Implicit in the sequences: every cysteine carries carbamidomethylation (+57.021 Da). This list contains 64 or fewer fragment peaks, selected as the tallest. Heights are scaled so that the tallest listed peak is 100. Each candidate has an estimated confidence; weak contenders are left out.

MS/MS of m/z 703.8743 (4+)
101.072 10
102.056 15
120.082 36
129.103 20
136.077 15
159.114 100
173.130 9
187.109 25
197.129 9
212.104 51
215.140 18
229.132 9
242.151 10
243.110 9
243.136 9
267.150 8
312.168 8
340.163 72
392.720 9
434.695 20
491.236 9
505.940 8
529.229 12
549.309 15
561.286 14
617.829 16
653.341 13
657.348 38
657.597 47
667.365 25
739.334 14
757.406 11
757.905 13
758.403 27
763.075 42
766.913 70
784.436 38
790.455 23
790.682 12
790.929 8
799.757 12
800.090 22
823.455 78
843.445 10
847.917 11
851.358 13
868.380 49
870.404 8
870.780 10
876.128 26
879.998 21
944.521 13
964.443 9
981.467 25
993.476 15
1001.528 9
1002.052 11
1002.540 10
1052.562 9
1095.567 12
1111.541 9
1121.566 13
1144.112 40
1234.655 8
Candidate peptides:
1) SVPNQPSTNEILQAVLKECSKENVK (confidence 99%)
Modifications: only the fixed ones
Theoretical neutral mass: 2811.4437 Da
Precursor error: +8.7 ppm
Protein match: Proteasome adapter and scaffold protein ECM29 (ECPAS, Q5VYK3)
Annotated peaks: 101.072 = Q immonium | 102.056 = E immonium | 129.103 = y1-H2O | 159.114 = a2 | 187.109 = b2 | 197.129 = int(VP) | 212.104 = int(PN) | 215.140 = int(EI-CO) | 242.151 = int(LQ) | 243.110 = int(NQ) | 243.136 = int(EI) | 340.163 = int(PNQ) | 529.229 = int(PSTNE) | 549.309 = y14+++ | 561.286 = y9++ | 617.829 = y10++ | 657.348 = y23++++ | 657.597 = y23++++ iso1 | 667.365 = y11++ | 757.905 = y13-H2O++ | 758.403 = y13-NH3++ | 763.075 = y20+++ | 766.913 = y13++ | 823.455 = y14++ | 876.128 = y23+++ | 879.998 = y15++ | 944.521 = y16++ | 993.476 = y8 | 1121.566 = y9 | 1144.112 = y20++ | 1234.655 = y10

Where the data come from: The specimen is from Homo sapiens. The protease here was trypsin. MS2 fragmentation method: HCD.